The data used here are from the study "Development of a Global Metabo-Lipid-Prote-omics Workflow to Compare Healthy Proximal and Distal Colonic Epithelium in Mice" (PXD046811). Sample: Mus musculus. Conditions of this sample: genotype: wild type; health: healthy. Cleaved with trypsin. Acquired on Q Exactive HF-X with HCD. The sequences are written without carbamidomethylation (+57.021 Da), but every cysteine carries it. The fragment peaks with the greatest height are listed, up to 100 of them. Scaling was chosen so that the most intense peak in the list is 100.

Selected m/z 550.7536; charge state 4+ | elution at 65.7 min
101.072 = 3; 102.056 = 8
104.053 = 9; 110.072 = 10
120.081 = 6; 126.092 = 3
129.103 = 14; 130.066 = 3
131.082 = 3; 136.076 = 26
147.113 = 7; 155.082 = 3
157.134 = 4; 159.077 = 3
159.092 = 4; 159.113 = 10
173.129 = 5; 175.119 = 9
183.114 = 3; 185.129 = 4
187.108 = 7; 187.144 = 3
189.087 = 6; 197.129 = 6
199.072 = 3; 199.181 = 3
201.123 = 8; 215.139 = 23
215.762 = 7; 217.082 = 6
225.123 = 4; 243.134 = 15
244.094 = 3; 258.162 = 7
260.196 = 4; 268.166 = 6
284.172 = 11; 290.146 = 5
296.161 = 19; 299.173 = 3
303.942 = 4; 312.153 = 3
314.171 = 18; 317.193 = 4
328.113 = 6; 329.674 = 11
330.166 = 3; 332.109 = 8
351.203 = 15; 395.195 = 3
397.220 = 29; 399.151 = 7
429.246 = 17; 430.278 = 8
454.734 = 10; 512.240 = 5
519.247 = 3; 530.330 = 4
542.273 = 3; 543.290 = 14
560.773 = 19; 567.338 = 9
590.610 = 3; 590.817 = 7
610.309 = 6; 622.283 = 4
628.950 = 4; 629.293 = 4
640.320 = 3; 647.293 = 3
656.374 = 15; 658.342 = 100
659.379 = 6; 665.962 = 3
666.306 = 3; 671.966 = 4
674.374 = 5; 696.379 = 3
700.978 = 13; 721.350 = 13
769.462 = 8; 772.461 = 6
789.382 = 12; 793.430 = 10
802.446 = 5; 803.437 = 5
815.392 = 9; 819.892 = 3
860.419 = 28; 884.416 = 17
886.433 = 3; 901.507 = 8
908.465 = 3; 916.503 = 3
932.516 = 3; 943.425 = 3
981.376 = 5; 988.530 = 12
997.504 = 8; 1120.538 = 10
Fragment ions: 175.119 (y1 +R); 317.193 (y3 +AA); 430.278 (y4 +L); 567.338 (y5 +H); 284.172 (y5²⁺); 696.379 (y6 +E); 793.430 (y7 +P); 397.220 (y7²⁺); 908.465 (y8 +D); 454.734 (y8²⁺); 1120.538 (y10 +PD); 560.773 (y10²⁺); 610.309 (y11²⁺ +V); 819.892 (y14²⁺ +CMK); 590.610 (y15³⁺ +M); 628.950 (y16³⁺ +D); 671.966 (y17³⁺ +E); 700.978 (y18³⁺ +S); 187.108 (b2 +VS); 981.376 (b8); 159.113 (a2); 312.153 (VPD internal); 328.113 (PDD internal); 332.109 (SED internal); 102.056 (E immonium); 104.053 (M immonium); 110.072 (H immonium)
Likeliest peptide: VSEDMCMKVPDDPEHLAAR (confident)
Mods: only the fixed ones | Chemical formula: C90H146N26O32S3 | Theoretical neutral mass: 2198.9759 Da | Precursor mass error: +4.3 ppm | Bonds covered: 14 of 18 | Organism: Mus musculus | Measured neutral mass: 2198.985 Da